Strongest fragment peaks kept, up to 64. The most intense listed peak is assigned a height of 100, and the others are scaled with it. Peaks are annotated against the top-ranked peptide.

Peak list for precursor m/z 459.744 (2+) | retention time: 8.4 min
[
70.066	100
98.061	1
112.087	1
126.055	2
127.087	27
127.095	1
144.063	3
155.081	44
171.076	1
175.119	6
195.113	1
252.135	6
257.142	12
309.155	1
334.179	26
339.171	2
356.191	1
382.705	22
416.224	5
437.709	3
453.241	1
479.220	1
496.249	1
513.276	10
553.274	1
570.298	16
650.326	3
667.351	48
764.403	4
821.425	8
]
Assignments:
Imm-P 70.066
Imm-R-NH3 112.087
a2 127.087
b2 155.081
y1 175.119
int(PP) 195.113
b3 252.135
y5^2 257.142
int(GPPG) 309.155
y7^2 334.179
y8^2 382.705
y4 416.224
y5-NH3 496.249
y5 513.276
y6-NH3 553.274
y6 570.298
y7-NH3 650.326
y7 667.351
y8 764.403
y9 821.425
Proposed peptide: PGPPGPSGPR (prob. 99%)
Chemical formula: C40H63N13O12 | Intensity explained: 95% | Bond coverage: 7 of 9 | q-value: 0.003 | Species: Homo sapiens | Measured neutral mass: 917.473 Da

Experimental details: Species sampled: Homo sapiens. Cryo-milled skin was extracted step-wise into a cellular fraction (NaCl/CHAPS), a soluble ECM fraction (chaotrope) and an insoluble ECM fraction (CNBr digest). Each fraction was digested by FASP with trypsin and analysed by nanoLC C18 120-min gradient on an LTQ Orbitrap Velos with top-20 CID. Experimental condition: material: skin, hip; extract: insoluble ECM fraction (CNBr digest). Digestion enzyme: trypsin. Spectra were acquired on LTQ Orbitrap Velos.